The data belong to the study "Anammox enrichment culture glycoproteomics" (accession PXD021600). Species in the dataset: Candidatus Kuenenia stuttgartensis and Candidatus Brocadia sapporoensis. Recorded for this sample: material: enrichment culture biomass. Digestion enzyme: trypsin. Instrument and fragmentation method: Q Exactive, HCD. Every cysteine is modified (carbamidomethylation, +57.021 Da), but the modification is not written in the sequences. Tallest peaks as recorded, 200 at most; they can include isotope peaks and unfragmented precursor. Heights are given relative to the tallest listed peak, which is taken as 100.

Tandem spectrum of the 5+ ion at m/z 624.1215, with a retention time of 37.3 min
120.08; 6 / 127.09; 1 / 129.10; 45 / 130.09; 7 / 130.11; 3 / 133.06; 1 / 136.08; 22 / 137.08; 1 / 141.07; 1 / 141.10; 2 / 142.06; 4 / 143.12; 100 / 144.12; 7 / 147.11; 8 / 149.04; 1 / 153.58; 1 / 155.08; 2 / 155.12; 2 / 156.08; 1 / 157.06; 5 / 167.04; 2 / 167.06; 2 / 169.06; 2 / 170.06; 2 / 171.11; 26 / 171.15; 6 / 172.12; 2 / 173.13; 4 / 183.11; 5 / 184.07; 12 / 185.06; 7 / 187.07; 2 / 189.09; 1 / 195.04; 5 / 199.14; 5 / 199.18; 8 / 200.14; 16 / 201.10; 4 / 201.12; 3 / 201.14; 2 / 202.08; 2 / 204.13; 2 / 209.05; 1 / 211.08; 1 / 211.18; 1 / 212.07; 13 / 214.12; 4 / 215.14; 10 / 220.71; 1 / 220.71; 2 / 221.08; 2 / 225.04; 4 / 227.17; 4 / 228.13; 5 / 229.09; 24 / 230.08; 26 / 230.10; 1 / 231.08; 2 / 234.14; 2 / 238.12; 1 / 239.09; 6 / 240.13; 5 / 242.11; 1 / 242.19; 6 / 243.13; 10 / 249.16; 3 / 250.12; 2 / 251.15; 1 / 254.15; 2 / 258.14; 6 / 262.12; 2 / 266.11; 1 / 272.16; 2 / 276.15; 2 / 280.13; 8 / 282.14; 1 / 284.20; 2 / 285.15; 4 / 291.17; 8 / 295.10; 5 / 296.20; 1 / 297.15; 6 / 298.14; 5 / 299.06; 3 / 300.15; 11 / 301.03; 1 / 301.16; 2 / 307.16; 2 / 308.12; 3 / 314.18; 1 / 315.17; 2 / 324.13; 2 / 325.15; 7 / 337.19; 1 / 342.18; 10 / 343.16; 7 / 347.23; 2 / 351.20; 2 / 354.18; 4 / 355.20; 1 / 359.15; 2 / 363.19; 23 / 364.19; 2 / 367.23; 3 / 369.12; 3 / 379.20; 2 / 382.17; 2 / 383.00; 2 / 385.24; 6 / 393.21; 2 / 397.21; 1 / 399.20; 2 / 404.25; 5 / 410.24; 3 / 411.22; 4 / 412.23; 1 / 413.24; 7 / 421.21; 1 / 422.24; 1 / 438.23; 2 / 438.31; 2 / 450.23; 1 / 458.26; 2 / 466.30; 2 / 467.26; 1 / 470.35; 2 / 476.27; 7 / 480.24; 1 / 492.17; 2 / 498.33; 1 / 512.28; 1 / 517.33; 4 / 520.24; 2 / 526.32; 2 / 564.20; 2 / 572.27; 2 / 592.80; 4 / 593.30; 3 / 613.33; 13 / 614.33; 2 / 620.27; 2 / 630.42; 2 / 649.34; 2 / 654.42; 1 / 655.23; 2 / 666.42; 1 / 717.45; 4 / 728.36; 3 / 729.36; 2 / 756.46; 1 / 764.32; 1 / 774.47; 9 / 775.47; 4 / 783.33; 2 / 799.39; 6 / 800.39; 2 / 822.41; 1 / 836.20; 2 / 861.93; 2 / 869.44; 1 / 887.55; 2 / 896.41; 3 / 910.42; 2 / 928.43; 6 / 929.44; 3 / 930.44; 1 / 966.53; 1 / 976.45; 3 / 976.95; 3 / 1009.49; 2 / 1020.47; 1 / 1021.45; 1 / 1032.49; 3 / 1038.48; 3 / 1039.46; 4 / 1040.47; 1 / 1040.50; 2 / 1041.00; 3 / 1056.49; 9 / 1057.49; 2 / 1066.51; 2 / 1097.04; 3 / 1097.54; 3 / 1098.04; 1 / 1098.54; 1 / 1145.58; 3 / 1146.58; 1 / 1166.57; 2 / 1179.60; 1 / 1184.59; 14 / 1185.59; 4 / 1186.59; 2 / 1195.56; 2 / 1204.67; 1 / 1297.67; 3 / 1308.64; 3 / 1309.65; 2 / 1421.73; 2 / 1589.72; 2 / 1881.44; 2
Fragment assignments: 143.12 [a2] | 129.10 [y1-H2O] | 171.11 [b2] | 229.09 [internal NN] | 363.19 [y3] | 136.08 [Imm-Y] | 200.14 [internal NI-CO] | 1184.59 [y10] | 613.33 [y5] | 300.15 [internal LEG] | 243.13 [internal LE] | 215.14 [internal LE-CO] | 342.18 [internal NNI] | 1056.49 [y9] | 199.18 [internal IL-CO] | 147.11 [y1] | 413.24 [internal ILEG] | 476.27 [y4] | 144.12 [a2 13C] | 130.09 [y1-NH3] | 242.19 [internal LK] | 928.43 [y8] | 799.39 [y7] | 120.08 [Imm-F] | 258.14 [y2-H2O] | 183.11 [internal IS-H2O] | 228.13 [internal NI] | 227.17 [internal IL] | 1039.46 [y9-NH3] | 1185.59 [y10 13C] | 592.80 [y10 2+] | 285.15 [b3] | 201.10 [internal NN-CO] | 173.13 [internal IS-CO] | 214.12 [internal VN] | 201.12 [internal IS] | 728.36 [y6] | 1038.48 [y9-H2O] | 929.44 [y8 13C] | 1297.67 [y11] | 976.45 [y16 2+] | 1097.54 [y18 2+ 13C] | 1097.04 [y18 2+] | 593.30 [y10 2+ 13C] | 130.11 [y1-H2O 13C] | 1041.00 [y17 2+ 13C] | 976.95 [y16 2+ 13C] | 1057.49 [y9 13C] | 399.20 [b4] | 284.20 [internal GIL] | 187.07 [internal EG] | 1040.50 [y17 2+] | 614.33 [y5 13C] | 520.24 [y9-NH3 2+] | 800.39 [y7 13C] | 276.15 [y2] | 172.12 [b2 13C] | 649.34 [y11 2+] | 359.15 [internal KDD] | 1166.57 [y10-H2O] | 364.19 [y3 13C] | 1186.59 [y10 13C2] | 301.16 [internal LEG 13C] | 262.12 [internal FN] | 382.17 [b4-NH3] | 910.42 [y8-H2O] | 492.17 [internal DDFN] | 324.13 [internal ADH] | 169.06 [internal EG-H2O] | 458.26 [y4-H2O] | 201.14 [internal NI-CO 13C] | 729.36 [y6 13C] | 1040.47 [y9-NH3 13C] | 137.08 [Imm-Y 13C] | 930.44 [y8 13C2] | 230.10 [internal NN 13C] | 512.28 [b5] | 282.14 [internal LEG-H2O] | 1098.04 [y18 2+ 13C2] | 251.15 [internal HI] | 1098.54 [y18 2+ 13C3]
Peptide call: AVNNILEGILKDDFNYIKQEADHISEK (99%)
Modifications: none
Formula: C138H218N36O46
Precursor mass error: -3.7 ppm
Matched intensity: 61%
Backbone bonds with an ion: 18 of 26
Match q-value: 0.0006